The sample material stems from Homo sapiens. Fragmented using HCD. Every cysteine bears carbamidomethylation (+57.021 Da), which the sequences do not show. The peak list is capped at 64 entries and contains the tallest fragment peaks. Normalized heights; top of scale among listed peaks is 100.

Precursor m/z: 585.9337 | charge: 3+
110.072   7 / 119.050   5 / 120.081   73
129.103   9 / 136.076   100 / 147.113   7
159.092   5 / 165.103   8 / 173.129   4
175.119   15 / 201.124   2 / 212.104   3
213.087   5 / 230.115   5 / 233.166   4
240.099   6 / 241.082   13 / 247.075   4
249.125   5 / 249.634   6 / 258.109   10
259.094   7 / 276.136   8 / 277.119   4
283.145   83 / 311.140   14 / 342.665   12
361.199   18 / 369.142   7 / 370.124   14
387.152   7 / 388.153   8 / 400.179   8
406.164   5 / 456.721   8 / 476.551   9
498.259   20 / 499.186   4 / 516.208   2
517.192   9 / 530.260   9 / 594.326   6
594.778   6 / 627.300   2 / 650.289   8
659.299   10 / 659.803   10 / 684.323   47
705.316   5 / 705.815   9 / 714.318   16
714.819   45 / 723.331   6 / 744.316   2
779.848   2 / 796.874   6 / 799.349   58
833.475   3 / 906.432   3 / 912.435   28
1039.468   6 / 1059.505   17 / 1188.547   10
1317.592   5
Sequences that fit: {"YFQEEFLDGEHWR": 0.99}
PTMs: none; Theoretical neutral mass: 1754.7689 Da; Error: +5.9 ppm; Source protein: Calreticulin-3 (CALR3, Q96L12); Species: Homo sapiens; Observed mass: 1754.779 Da; Order not shown by the fragments: Y1-F2
Interpreted peaks: y1+ = 175.12, y2+ = 361.20, y3+ = 498.26, y3++ = 249.63, y4+ = 627.30, y5+ = 684.32, y5++ = 342.67, y6+ = 799.35, y6++ = 400.18, y7+ = 912.44, y7++ = 456.72, y8+ = 1059.51, y8++ = 530.26, y9+ = 1188.55, y9++ = 594.78, y10+ = 1317.59, y10++ = 659.30, y11++ = 723.33, b2+ = 311.14, y10-H2O++ = 650.29, y11-H2O++ = 714.32, y11-NH3++ = 714.82, a2+ = 283.15, int. QE-CO = 230.12, int. QE-H2O = 240.10, int. EE-H2O = 241.08, int. EF-CO = 249.13, int. QE = 258.11, int. EE = 259.09, int. FQ = 276.14, int. EF = 277.12, int. QEE-H2O = 369.14, int. QEE = 387.15, int. EEF-H2O = 388.15, int. EEF = 406.16, immonium H = 110.07, immonium F = 120.08, immonium Y = 136.08, immonium W = 159.09, y10++ isotope = 659.80